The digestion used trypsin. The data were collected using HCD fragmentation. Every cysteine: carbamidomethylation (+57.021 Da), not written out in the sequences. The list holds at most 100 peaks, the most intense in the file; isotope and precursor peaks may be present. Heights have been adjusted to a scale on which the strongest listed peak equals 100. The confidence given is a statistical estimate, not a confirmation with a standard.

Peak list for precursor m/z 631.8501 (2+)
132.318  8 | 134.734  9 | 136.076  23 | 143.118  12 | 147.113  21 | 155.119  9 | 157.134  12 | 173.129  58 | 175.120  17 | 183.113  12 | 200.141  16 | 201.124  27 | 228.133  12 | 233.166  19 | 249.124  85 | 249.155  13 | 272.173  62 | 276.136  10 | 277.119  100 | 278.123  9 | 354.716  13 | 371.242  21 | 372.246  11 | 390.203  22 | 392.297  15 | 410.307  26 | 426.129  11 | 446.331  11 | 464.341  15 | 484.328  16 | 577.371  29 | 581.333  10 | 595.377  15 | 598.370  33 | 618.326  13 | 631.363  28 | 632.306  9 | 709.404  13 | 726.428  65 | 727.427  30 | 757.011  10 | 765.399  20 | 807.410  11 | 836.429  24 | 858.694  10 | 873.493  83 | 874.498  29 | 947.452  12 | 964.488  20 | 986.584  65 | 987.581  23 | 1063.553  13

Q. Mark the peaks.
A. {"175.12": "y1", "272.17": "y2", "371.24": "y3", "484.33": "y4", "598.37": "y5", "726.43": "y6", "873.49": "y7", "986.58": "y8", "277.12": "b2", "390.20": "b3", "709.40": "y6-NH3", "249.12": "a2", "200.14": "internal NI-CO", "228.13": "internal NI", "276.14": "internal FQ", "278.12": "b2+i", "372.25": "y3+i", "727.43": "y6+i", "874.50": "y7+i", "987.58": "y8+i"}

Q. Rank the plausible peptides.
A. FELFQNIVPR (confident, 99%)

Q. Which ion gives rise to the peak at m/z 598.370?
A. m/z 598.370 is identified as y5, representing the last 5 residues (NIVPR), charge 1+.

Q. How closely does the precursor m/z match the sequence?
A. Calculated m/z: 631.8482; error: +3.0 ppm.

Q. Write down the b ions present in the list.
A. b2 and b3.

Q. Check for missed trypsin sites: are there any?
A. Missed sites: 0.